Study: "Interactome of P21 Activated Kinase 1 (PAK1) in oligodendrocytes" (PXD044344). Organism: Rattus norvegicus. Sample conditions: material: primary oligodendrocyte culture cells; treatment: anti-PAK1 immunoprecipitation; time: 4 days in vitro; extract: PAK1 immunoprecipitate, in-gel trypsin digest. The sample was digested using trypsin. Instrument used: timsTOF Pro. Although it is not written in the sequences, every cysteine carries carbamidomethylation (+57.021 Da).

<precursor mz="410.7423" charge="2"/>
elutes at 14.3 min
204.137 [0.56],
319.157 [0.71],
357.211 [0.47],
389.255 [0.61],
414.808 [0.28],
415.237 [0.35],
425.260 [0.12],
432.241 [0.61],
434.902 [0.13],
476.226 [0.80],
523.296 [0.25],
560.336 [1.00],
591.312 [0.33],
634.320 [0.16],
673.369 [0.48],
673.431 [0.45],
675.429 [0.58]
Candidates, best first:
#1 FIKIDGK (0.80)
Observed mass: 819.470 Da
Annotation: y2 (204.137), y3 (319.157), y4 (432.241), y5 (560.336), y6 (673.431), b3 (389.255), internal KID (357.211)